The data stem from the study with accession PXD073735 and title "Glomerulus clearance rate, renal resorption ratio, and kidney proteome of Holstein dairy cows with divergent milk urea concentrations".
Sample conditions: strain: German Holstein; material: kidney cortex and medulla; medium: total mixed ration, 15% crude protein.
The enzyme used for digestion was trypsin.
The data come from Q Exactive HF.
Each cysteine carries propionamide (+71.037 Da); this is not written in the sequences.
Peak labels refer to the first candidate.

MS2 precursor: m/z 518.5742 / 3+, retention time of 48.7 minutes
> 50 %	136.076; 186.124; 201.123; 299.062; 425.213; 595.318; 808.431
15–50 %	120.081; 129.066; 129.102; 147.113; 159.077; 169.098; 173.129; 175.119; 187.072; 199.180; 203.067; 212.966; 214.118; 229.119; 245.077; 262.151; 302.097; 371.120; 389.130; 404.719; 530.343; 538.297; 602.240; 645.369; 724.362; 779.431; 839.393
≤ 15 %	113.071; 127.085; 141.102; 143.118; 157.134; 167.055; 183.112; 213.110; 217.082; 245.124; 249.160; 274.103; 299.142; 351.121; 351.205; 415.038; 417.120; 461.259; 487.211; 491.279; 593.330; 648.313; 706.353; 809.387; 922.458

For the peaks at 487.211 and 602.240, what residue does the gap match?
The residue mass of aspartate (D) is 115.027, which matches the gap of 115.029.

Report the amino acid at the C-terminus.
Arginine, symbol R.

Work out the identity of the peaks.
immonium Y 136.076 | internal DA-CO 159.077 | y1 175.119 | a2 186.124 | internal DA 187.072 | internal DI-CO 201.123 | internal SD 203.067 | y3^2 213.110 | b2 214.118 | internal DE-CO 217.082 | internal DI 229.119 | internal DE 245.077 | y2-NH3 245.124 | y2 262.151 | internal SDA 274.103 | internal DAD 302.097 | internal SDAD 389.130 | y3 425.213 | b5 487.211 | y4 538.297 | y5 595.318 | b6 602.240 | y6-H2O 706.353 | y6 724.362 | y7 839.393

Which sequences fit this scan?
NVSDADIDEGLYSR
Confidence in the match: 99%

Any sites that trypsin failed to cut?
None were missed.